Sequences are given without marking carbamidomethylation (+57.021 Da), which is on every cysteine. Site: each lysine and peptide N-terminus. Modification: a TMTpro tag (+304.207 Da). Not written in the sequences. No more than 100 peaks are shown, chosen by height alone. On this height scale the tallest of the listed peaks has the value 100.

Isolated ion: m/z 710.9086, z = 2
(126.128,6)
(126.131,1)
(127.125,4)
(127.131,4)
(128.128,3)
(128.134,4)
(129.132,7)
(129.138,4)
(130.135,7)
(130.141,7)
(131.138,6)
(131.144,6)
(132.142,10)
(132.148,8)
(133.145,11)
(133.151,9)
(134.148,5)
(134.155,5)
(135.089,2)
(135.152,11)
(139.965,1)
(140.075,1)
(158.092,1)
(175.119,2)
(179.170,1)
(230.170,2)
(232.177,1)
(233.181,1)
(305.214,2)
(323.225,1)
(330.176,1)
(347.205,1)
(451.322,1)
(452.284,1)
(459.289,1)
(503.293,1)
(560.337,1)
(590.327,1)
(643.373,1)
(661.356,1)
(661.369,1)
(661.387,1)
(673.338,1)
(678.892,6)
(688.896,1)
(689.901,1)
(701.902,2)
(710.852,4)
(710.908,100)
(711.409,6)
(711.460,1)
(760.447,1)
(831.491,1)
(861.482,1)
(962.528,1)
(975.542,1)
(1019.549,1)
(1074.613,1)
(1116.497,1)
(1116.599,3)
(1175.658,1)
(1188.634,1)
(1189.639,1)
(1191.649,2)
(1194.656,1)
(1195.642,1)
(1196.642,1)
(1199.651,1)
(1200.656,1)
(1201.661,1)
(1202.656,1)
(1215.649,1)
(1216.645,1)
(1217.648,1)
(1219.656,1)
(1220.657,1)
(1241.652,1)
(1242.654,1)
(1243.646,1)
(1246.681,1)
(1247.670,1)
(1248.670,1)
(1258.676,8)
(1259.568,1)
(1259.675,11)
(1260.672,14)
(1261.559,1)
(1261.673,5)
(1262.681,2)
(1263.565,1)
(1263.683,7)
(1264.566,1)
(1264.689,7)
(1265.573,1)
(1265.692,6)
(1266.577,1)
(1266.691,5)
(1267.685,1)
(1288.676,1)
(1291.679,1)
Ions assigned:
126.128: reporter ion
126.131: reporter ion
127.125: reporter ion
127.131: reporter ion
128.128: reporter ion
128.134: reporter ion
129.132: reporter ion
129.138: reporter ion
130.135: reporter ion
130.141: reporter ion
131.138: reporter ion
131.144: reporter ion
132.142: reporter ion
132.148: reporter ion
133.145: reporter ion
133.151: reporter ion
134.148: reporter ion
134.155: reporter ion
135.152: reporter ion
158.092: y1-NH3
175.119: y1
305.214: tag ion
330.176: y3-NH3
347.205: y3
459.289: b2
503.293: y5
560.337: b3
590.327: y6
643.373: b4-H2O
661.356: y7
661.387: b4
701.902: parent-H2O++
710.908: parent++
711.409: parent++ iso1
760.447: b5
831.491: b6
861.482: y9
962.528: y10
975.542: b8
1019.549: y11
1074.613: b9
1175.658: b10
Peptide candidates:
* PGTTVASGVTAR	0.99
Modified residues: only the fixed ones
Matched intensity: 70%
Source protein: TBC1 domain family member 10B (Tbc1d10b, Q8BHL3)
Residues: 159-170
Observed mass: 1419.803 Da
Residues the ladder does not order: none

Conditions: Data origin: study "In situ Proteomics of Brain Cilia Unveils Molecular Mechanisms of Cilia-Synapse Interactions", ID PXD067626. Sample source (organism): Mus musculus. Recorded for this sample: extract: streptavidin-enriched biotinylated proteins; fraction: fraction 7. The digesting enzyme was trypsin. Acquired with HCD fragmentation.